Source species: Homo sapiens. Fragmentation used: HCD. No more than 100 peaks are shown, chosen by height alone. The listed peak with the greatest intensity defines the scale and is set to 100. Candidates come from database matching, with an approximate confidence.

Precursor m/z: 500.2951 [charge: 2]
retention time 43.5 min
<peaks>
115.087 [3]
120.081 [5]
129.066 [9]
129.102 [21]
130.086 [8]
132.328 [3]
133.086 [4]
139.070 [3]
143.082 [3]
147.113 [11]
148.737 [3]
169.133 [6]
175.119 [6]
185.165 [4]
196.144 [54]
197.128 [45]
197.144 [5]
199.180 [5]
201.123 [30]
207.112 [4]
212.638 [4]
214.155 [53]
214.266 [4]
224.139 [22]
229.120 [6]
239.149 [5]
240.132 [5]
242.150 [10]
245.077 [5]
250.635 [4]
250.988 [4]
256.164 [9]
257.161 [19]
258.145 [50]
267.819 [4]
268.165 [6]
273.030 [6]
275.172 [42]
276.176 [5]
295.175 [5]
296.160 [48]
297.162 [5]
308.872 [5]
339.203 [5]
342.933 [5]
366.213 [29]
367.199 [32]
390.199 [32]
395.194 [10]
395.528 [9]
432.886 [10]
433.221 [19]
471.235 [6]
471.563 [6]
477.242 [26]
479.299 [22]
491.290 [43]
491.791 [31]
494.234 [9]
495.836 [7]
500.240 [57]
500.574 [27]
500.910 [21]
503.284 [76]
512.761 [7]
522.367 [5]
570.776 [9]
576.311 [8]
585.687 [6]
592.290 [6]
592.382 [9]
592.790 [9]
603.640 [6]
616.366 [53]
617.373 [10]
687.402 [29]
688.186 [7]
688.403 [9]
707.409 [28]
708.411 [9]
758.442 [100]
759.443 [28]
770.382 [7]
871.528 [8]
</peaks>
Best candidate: QIAAILDQK
Confidence: very strong
Formula: C44H78N12O14; Share of listed intensity explained: 65%; Backbone bonds with an ion: 8 of 8; Protein: RUN and FYVE domain-containing protein 2 (RUFY2, Q8WXA3); Position in protein: 198-206; Observed mass: 998.576 Da
Fragment annotation: AA-CO internal 115.087 | y(1)-H2O 129.102 | y(1)-NH3 130.086 | AA internal 143.082 | y(1) 147.113 | LD-CO internal 201.123 | a(2) 214.155 | b(2)-H2O 224.139 | LD internal 229.120 | b(2) 242.150 | IAA internal 256.164 | y(2)-H2O 257.161 | y(2)-NH3 258.145 | y(2) 275.172 | y(2) 13C 276.176 | b(3)-H2O 295.175 | b(3)-NH3 296.160 | b(3)-NH3 13C 297.162 | b(4)-H2O 366.213 | b(4)-NH3 367.199 | y(3) 390.199 | b(5)-H2O 479.299 | precursor-H2O^2 491.290 | precursor-H2O^2 13C 491.791 | y(4) 503.284 | b(6)-H2O 592.382 | y(5) 616.366 | y(5) 13C 617.373 | y(6) 687.402 | y(6) 13C 688.403 | b(7)-H2O 707.409 | b(7)-H2O 13C 708.411 | y(7) 758.442 | y(7) 13C 759.443 | y(8) 871.528